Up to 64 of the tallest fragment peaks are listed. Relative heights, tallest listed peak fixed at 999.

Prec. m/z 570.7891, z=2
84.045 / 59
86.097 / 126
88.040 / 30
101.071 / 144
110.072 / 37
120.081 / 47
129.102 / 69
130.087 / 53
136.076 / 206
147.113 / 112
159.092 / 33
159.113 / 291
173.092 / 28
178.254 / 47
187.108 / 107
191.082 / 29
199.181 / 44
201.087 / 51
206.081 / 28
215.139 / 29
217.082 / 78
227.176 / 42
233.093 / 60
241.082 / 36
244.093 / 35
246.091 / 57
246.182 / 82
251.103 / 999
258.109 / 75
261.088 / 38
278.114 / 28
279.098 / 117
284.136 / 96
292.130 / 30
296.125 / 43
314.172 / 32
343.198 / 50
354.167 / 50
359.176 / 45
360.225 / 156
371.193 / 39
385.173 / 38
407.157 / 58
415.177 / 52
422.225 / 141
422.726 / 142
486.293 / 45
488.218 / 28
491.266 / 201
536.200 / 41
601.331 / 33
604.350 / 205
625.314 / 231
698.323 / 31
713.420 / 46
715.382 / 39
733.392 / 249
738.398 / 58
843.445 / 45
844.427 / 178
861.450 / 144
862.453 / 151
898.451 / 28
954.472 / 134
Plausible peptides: {"SVSELPIMHQ": "75%", "other": "25%"}
Peaks accounted for:
mz,ion
159.11,a2+
625.31,y5+
101.07,imm Q
954.47,y8+
86.10,imm L/I
187.11,b2+
284.14,y2+
84.05,imm E-H2O
738.40,y6+
415.18,y3+
385.17,b4-H2O+
110.07,imm H

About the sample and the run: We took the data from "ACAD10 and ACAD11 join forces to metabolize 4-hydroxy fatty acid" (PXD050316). The sample derives from Homo sapiens. Experimental condition: material: cell lysate affinity pull-down; extract: anti-HA pull-down. Protease used: trypsin. Fragment spectra were generated by HCD and measured on Orbitrap Fusion Lumos.